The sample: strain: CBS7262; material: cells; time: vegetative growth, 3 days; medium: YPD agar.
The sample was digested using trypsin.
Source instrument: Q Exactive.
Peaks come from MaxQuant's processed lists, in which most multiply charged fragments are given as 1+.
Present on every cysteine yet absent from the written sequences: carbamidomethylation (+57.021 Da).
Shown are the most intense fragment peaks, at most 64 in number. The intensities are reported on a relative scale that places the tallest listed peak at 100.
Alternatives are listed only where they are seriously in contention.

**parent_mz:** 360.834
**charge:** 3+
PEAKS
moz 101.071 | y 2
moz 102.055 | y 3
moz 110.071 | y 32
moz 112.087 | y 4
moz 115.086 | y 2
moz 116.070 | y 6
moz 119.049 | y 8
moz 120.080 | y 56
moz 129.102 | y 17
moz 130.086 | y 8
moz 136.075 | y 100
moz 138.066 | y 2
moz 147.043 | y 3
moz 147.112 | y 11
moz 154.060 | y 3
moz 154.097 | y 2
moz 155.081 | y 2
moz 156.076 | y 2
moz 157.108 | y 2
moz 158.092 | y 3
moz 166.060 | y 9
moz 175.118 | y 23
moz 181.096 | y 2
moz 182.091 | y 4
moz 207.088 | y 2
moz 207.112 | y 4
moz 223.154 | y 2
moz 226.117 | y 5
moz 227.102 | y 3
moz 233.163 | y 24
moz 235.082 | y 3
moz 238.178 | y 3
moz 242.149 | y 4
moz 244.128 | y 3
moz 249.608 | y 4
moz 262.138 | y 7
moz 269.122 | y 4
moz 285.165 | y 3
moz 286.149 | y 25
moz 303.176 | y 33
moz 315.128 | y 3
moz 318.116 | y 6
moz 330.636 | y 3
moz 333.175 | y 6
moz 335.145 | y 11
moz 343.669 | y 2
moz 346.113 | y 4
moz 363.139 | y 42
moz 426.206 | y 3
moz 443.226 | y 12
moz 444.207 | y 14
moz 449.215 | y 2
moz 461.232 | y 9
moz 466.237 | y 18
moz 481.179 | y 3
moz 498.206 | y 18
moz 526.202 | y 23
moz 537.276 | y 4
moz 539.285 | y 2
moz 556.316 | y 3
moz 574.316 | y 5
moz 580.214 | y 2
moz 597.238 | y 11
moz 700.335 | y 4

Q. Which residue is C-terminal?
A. R = arginine.

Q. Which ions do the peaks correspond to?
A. 101.071 = Q immonium, 102.055 = a1, 110.071 = H immonium, 112.087 = R-17 immonium, 136.075 = Y immonium, 157.108 = y1-18, 158.092 = y1-17, 175.118 = y1, 285.165 = y2-18, 286.149 = y2-17, 303.176 = y2, 363.139 = b3-18, 449.215 = y3-17, 466.237 = y3, 526.202 = b4-18, 537.276 = y4, 597.238 = b5-18, 700.335 = y5

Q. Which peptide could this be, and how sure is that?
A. {"ENHYAYQR": "firm"}